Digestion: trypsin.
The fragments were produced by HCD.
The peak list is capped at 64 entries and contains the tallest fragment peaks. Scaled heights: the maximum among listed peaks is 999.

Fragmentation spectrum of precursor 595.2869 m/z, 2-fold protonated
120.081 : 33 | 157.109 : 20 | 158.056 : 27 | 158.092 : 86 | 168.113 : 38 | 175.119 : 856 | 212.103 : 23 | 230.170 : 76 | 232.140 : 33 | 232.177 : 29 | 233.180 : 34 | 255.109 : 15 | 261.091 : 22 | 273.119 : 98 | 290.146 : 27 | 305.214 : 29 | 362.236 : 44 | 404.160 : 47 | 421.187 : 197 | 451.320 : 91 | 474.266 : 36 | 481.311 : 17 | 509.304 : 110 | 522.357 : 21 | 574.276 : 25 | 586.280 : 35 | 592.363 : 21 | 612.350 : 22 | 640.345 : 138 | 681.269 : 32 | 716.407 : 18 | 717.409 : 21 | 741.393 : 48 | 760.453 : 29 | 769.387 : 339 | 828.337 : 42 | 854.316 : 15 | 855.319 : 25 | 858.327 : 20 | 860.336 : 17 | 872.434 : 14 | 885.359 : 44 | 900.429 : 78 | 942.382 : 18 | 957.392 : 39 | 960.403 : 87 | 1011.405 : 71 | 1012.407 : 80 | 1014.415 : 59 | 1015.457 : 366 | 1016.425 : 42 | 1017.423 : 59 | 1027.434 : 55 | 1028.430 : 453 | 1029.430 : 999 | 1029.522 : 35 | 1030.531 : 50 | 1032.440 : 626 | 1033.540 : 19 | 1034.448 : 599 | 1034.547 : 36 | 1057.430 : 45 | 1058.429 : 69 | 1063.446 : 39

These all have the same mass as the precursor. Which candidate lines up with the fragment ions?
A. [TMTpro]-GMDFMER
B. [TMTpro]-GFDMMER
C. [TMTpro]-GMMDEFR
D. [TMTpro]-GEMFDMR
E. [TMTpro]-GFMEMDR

Which one? E, [TMTpro]-GFMEMDR. Matched b and y ions: 4 for A, 6 for B, 4 for C, 6 for D and 11 for E.

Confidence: 99%
Peak annotations: 175.12: y1; 290.15: y2; 421.19: y3; 681.27: y5; 828.34: y6; 362.24: b1; 509.30: b2; 640.35: b3; 769.39: b4; 900.43: b5; 1015.46: b6; 157.11: y1-H2O; 158.09: y1-NH3; 273.12: y2-NH3; 404.16: y3-NH3; 481.31: a2; 612.35: a3; 741.39: a4; 872.43: a5; 586.28: precursor-H2O++; 120.08: Imm-F; 305.21: whole tag